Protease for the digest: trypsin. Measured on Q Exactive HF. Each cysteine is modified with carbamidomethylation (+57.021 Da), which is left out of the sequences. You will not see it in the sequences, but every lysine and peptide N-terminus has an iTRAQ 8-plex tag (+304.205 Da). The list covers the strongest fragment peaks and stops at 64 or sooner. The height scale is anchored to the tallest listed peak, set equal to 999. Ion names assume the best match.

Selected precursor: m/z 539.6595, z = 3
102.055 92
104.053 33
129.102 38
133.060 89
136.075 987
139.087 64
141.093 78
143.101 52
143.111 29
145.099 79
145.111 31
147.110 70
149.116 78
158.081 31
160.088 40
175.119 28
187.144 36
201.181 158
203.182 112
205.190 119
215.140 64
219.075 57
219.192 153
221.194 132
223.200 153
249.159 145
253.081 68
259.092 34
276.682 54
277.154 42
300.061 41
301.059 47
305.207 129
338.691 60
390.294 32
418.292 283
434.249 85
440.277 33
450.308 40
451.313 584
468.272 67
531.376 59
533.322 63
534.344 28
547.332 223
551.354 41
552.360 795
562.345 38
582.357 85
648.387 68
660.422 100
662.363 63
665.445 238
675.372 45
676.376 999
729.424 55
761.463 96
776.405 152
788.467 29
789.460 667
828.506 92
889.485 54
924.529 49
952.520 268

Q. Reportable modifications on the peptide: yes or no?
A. No modification to report.

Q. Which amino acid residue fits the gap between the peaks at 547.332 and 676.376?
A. Observed difference: 129.044. Matching residue: glutamate (E). Residue mass: 129.043.

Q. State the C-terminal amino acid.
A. That is lysine (K).

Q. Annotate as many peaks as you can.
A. {"102.055": "Imm-E", "136.075": "Imm-Y", "249.159": "int(IY-28)", "259.092": "int(EE)", "276.682": "y2^2+", "277.154": "int(IY)", "305.207": "tag ion", "390.294": "a1", "418.292": "b1", "451.313": "y1", "534.344": "y2-18", "547.332": "b2", "552.360": "y2", "648.387": "a3", "665.445": "y3", "676.376": "b3", "761.463": "a4", "789.460": "b4", "828.506": "y4", "924.529": "a5", "952.520": "b5"}

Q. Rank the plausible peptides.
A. {"LEEIYITK": "99%"}

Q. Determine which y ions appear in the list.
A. y1, y2, y3 and y4.

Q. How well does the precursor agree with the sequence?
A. The calculated m/z is 539.6622, so the error is -4.9 ppm.

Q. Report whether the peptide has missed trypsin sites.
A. Count: 0.